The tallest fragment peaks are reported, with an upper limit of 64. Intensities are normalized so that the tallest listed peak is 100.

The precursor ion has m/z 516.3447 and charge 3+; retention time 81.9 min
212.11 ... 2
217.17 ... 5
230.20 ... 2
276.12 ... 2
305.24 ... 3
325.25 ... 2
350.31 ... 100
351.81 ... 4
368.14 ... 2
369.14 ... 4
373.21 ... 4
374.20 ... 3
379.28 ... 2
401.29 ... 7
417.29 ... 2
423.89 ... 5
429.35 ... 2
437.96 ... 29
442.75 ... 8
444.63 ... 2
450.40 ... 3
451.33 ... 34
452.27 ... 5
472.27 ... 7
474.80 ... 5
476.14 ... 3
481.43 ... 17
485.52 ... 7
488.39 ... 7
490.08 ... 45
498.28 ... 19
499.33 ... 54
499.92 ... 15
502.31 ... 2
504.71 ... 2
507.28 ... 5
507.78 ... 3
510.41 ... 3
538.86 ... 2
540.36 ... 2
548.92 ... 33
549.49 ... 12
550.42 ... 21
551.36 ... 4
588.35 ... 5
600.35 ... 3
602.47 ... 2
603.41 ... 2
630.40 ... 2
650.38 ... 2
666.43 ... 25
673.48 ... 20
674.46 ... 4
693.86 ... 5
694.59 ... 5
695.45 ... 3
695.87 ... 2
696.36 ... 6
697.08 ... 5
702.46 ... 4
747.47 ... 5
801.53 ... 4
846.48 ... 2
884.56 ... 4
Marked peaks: y1 451.33, y2 550.42, y5^2 437.96, b3 602.47, b4 673.48, b6 884.56, b6^2 442.75, b7^2 499.33, b8^2 548.92, y1 13C 452.27, y2 13C 551.36, b4 13C 674.46
Assignment: (tmtpro)-LIAAPNLVK(tmtpro)
Confidence: 99%
Modifications: a TMTpro tag on the N-terminus and a TMTpro tag on K9 | Precursor error: +1.2 ppm | Matched intensity: 36% | Bond coverage: 5 of 8 | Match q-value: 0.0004 | From protein: Phenylpropionate dioxygenase-related ring-hydroxylating dioxygenase, large terminal subunit (KY5_1142, A0A291Q322) | Species: Streptomyces formicae | Observed mass: 1546.012 Da | Stretches of unproven order: L1-A3, P5-N6

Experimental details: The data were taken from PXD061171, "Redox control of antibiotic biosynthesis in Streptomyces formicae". The sample comes from Streptomyces formicae. Conditions of this sample: material: whole-cell biomass; medium: SFM agar; time: 5 days growth. Digestion protease: trypsin. Precursors were fragmented using CID; instrument: Orbitrap Eclipse. Fragment tolerance: 0.5 m/z.